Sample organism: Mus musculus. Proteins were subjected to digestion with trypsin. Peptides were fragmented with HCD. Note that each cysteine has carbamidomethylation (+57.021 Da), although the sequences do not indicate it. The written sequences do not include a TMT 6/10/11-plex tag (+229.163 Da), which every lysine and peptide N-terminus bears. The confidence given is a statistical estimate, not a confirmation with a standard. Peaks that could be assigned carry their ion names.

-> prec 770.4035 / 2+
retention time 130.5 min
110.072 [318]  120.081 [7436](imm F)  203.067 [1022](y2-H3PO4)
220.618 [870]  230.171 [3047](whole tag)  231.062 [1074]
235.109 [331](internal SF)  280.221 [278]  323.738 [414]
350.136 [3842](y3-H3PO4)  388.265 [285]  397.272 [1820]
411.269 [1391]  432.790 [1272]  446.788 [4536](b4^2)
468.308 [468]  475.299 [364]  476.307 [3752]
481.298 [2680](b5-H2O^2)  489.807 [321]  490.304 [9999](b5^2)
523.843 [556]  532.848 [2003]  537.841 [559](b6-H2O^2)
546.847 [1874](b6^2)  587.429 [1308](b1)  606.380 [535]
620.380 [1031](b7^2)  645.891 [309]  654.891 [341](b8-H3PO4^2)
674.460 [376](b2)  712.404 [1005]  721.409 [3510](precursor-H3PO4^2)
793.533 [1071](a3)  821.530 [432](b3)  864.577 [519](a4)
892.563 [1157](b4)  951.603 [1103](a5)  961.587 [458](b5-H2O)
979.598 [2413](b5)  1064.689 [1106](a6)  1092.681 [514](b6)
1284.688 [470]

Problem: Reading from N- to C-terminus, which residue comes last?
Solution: Residue: aspartate (D).

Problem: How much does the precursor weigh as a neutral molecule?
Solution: It is 1538.792 Da, since (m/z − 1.00728) × 2 gives that value.

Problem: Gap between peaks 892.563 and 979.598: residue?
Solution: The interval measures 87.035 and matches serine (S), residue mass 87.032.

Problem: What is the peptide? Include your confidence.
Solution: KSFASLFS(ph)D
Probability: 99%

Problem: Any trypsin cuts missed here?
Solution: It contains 1, located after K1.

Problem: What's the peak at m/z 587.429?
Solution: The m/z 587.429 peak is b1, meaning the first residue (K), charge 1+.